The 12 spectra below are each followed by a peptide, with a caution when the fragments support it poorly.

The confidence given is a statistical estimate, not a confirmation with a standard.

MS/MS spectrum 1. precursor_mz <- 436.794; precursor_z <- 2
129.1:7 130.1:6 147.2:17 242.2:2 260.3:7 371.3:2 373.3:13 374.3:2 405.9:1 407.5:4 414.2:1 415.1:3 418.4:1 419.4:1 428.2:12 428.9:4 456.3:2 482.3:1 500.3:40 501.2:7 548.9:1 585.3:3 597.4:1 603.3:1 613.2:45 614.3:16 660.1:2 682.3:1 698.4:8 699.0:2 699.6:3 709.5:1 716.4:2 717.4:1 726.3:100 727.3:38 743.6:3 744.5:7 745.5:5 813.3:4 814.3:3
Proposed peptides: {"RITELLK": "95%"}
PTMs: none | Residues whose order the peaks leave open: R1-T3
What each peak is:
| m/z | ion |
|---|---|
| 726.3 | b6 |
| 613.2 | b5 |
| 500.3 | b4 |
| 727.3 | b6 M+1 |
| 147.2 | y1 |
| 614.3 | b5 M+1 |
| 373.3 | y3 |
| 698.4 | y6-H2O or a6 |
| 501.2 | b4 M+1 |
| 260.3 | y2 |
| 374.3 | y3 M+1 |
| 371.3 | b3 |

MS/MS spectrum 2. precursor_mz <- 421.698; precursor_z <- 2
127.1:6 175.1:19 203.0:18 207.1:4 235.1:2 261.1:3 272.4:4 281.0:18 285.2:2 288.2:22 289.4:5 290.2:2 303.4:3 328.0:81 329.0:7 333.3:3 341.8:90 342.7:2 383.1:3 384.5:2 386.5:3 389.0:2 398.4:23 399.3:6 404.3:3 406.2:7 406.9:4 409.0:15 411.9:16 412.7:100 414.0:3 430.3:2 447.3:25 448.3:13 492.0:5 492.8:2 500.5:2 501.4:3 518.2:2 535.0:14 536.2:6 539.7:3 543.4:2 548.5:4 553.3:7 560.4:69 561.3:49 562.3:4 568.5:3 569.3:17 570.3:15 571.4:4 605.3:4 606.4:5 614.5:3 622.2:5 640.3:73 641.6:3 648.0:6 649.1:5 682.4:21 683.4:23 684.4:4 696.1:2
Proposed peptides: {"AMSFVC(cam)K": "90%"}
PTMs: carbamidomethylation on C6 | Residues whose order the peaks leave open: A1-M2, V5-K7
What each peak is:
| m/z | ion |
|---|---|
| 412.7 | p-H2O++ |
| 640.3 | y5 |
| 175.1 | a2 |
| 203.0 | b2 |
| 553.3 | y4 |
| 406.2 | y3 |
| 518.2 | b5-H2O |

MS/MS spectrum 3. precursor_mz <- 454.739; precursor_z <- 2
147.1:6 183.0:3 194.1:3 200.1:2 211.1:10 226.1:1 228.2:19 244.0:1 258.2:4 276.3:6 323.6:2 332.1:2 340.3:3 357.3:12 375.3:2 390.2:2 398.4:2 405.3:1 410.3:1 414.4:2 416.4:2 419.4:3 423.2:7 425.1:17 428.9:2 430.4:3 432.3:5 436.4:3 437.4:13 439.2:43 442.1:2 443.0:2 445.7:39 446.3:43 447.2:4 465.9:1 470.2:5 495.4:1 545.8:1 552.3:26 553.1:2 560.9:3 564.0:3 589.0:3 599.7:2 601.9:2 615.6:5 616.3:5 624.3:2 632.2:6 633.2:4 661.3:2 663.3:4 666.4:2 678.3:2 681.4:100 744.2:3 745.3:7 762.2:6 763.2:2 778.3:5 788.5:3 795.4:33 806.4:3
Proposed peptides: {"LNELYEK": "95%"}
PTMs: none | Residues whose order the peaks leave open: none
What each peak is:
| m/z | ion |
|---|---|
| 681.4 | y5 |
| 439.2 | y3 |
| 445.7 | p-H2O++ |
| 795.4 | y6 |
| 552.3 | y4 |
| 228.2 | b2 |
| 357.3 | b3 |
| 211.1 | b2-NH3 |
| 745.3 | b6-NH3 |
| 276.3 | y2 |
| 147.1 | y1 |
| 616.3 | b5-NH3 |
| 470.2 | b4 |
| 778.3 | y6-NH3 |
| 663.3 | y5-H2O |
| 258.2 | y2-H2O |
| 340.3 | b3-NH3 |
| 200.1 | a2 |

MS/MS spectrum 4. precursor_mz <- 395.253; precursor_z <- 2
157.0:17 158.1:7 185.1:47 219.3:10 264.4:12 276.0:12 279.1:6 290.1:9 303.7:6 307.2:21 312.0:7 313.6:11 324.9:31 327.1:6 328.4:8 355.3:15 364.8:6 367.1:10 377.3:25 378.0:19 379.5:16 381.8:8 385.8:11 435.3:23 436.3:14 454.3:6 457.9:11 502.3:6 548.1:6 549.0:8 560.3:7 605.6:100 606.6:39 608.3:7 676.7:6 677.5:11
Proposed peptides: {"IAGLFLR": "90%"}
PTMs: none | Residues whose order the peaks leave open: I1-A2, G3-L4, L6-R7
What each peak is:
| m/z | ion |
|---|---|
| 605.6 | y5 |
| 185.1 | b2 |
| 606.6 | y5 M+1 |
| 435.3 | y3 |
| 355.3 | b4 |
| 502.3 | b5 |

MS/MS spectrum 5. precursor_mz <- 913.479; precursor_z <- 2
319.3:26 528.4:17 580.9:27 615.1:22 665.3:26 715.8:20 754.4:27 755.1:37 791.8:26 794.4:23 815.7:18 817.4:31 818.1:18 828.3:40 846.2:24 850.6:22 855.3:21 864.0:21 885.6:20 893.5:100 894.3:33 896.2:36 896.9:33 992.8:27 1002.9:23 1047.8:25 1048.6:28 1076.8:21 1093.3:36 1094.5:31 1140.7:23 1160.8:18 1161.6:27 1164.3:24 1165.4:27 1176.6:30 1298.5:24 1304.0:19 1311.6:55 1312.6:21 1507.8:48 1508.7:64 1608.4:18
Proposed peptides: {"NGFPVFATVVEANYVAK": "99%"}
PTMs: none | Residues whose order the peaks leave open: N1-G2, P4-V5, F6-A7, A12-K17
What each peak is:
| m/z | ion |
|---|---|
| 893.5 | y8 |
| 1311.6 | y12 |
| 1507.8 | y14 |
| 828.3 | y15++ |
| 1093.3 | y10 |
| 894.3 | y8 M+1 |
| 817.4 | b8-NH3 |
| 1161.6 | b11 |
| 992.8 | y9 |
| 754.4 | y14++ |
| 319.3 | b3 |
| 665.3 | y6 |
| 794.4 | y7 |
| 1312.6 | y12 M+1 |

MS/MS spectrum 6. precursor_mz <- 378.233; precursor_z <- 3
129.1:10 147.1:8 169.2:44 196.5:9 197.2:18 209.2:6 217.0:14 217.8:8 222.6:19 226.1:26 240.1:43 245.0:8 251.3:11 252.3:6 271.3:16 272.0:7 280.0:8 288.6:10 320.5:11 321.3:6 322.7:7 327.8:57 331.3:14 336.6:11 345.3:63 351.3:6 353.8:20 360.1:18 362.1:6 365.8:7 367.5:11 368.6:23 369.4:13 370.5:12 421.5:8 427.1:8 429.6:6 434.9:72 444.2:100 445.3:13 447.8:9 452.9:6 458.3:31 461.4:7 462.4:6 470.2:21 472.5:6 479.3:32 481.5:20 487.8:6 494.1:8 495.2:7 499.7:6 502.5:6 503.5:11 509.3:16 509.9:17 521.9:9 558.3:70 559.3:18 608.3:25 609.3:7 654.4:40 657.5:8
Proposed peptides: {"KHNVPIPVTK": "65%"}
What each peak is:
| m/z | ion |
|---|---|
| 444.2 | y4 |
| 345.3 | b6++ |
| 327.8 | y6++ |
| 240.1 | b4++ |
| 654.4 | y6 |
| 479.3 | b4 |
| 222.6 | y4++ |
| 445.3 | y4 M+1 |
| 129.1 | y1-H2O |
| 288.6 | b5++ |
| 147.1 | y1 |
| 362.1 | b3-H2O |

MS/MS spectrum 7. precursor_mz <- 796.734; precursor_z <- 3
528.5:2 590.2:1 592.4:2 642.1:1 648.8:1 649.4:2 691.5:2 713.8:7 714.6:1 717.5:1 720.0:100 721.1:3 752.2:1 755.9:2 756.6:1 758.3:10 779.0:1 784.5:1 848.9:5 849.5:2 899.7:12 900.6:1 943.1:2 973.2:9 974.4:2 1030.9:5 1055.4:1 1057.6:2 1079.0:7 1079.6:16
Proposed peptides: {"DDPDFTWEVVKPLKWEKPSA picked at isotope +1": "90%"}
PTMs: none | Residues whose order the peaks leave open: W7-A20
What each peak is:
| m/z | ion |
|---|---|
| 720.0 | y18+++ |
| 899.7 | y15++ |
| 758.3 | y19+++ |
| 973.2 | y16++ |
| 1079.0 | y18++ |
| 1030.9 | y17++ |
| 848.9 | y14++ |

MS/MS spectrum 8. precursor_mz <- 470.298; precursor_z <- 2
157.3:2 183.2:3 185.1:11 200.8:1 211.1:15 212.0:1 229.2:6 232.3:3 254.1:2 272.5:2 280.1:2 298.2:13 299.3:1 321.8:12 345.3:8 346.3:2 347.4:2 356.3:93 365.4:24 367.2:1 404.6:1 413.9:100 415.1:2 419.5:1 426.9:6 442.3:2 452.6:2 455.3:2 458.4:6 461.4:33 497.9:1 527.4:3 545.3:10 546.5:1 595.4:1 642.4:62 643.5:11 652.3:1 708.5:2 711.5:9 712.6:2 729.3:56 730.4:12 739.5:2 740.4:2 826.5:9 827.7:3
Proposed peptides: {"LPSPSLLGR": "95%"}
PTMs: none | Residues whose order the peaks leave open: G8-R9
What each peak is:
| m/z | ion |
|---|---|
| 413.9 | y8++ |
| 356.3 | y7-H2O++ |
| 642.4 | y6 |
| 729.3 | y7 |
| 461.4 | p-H2O++ |
| 365.4 | y7++ |
| 211.1 | b2 |
| 298.2 | b3 |
| 321.8 | y6++ |
| 730.4 | y7 M+1 |
| 643.5 | y6 M+1 |
| 545.3 | y5 |
| 826.5 | y8 |
| 711.5 | y7-H2O |
| 345.3 | y3 |
| 458.4 | y4 |
| 183.2 | a2 |
| 827.7 | y8 M+1 |
| 232.3 | y2 |
| 527.4 | y5-H2O |
| 712.6 | y7-H2O M+1 |
| 708.5 | b7 |
| 546.5 | y5 M+1 |

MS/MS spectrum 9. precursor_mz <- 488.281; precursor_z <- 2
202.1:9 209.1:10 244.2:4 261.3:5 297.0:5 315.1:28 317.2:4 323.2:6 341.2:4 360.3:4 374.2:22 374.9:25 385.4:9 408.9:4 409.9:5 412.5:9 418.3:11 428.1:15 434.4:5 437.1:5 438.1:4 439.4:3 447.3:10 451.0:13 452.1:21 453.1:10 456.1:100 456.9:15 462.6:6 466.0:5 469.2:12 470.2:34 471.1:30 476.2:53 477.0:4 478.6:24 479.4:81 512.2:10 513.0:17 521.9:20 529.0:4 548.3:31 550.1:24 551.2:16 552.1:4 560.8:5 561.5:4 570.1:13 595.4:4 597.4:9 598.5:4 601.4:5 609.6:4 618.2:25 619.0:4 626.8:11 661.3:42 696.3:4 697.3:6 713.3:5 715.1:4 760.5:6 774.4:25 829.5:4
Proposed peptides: {"NSLLTSVNK": "98%"}
PTMs: none | Residues whose order the peaks leave open: N1-S2, V7-N8
What each peak is:
| m/z | ion |
|---|---|
| 479.4 | p-H2O++ |
| 661.3 | y6 |
| 548.3 | y5 |
| 315.1 | b3 |
| 774.4 | y7 |
| 428.1 | b4 |
| 447.3 | y4 |
| 512.2 | b5-NH3 |
| 202.1 | b2 |
| 697.3 | b7-H2O |
| 297.0 | b3-H2O |
| 360.3 | y3 |
| 829.5 | b8 |

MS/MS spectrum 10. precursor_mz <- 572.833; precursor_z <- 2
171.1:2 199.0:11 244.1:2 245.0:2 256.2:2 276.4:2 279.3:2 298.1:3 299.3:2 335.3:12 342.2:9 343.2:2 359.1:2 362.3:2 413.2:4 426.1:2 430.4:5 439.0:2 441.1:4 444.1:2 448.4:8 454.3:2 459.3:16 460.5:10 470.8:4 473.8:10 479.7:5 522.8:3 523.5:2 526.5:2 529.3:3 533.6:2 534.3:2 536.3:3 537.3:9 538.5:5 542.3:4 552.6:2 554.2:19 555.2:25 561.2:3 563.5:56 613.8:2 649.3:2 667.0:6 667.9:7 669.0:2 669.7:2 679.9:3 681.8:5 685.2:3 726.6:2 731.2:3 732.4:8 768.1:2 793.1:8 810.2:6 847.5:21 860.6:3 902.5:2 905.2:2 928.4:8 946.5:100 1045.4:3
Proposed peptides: {"VVVDGNLITSK": "90%"}
PTMs: none | Residues whose order the peaks leave open: G5-N6, T9-K11
What each peak is:
| m/z | ion |
|---|---|
| 946.5 | y9 |
| 563.5 | p-H2O++ |
| 847.5 | y8 |
| 335.3 | y3 |
| 199.0 | b2 |
| 473.8 | y9++ |
| 928.4 | y9-H2O |
| 448.4 | y4 |
| 732.4 | y7 |
| 430.4 | y4-H2O |
| 413.2 | b4 |
| 1045.4 | y10 |
| 561.2 | y5 |
| 298.1 | b3 |

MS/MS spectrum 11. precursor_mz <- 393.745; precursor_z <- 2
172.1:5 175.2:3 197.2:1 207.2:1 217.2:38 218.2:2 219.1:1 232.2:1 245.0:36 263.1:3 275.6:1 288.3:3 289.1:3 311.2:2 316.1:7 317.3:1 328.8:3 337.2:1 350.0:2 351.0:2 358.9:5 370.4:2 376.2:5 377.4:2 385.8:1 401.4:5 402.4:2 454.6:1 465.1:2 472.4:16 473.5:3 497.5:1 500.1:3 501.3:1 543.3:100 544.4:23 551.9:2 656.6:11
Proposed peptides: {"GVSAALLR": "65%", "TAAALALR": "10%"}
The fragments do not clearly separate these candidates.
What each peak is (best match):
| m/z | ion |
|---|---|
| 543.3 | y5 |
| 544.4 | y5 M+1 |
| 472.4 | y4 |
| 401.4 | y3 |
| 473.5 | y4 M+1 |
| 288.3 | y2 |
| 175.2 | y1 |
| 402.4 | y3 M+1 |

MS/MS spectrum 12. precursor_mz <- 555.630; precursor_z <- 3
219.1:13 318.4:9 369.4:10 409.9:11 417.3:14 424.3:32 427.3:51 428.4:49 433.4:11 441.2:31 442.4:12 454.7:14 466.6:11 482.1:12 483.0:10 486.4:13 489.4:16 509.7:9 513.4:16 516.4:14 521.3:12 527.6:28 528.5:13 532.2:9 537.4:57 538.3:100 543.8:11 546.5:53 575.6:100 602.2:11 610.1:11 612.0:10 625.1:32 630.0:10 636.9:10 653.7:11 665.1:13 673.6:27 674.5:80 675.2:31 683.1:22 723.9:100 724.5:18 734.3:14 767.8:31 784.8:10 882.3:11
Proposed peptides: unassigned

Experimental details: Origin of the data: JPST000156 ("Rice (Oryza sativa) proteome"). Sampled organism(s): Oryza sativa. The sample was digested using trypsin. Measured on LTQ Orbitrap. Expect fragment mass errors of up to 0.5 m/z.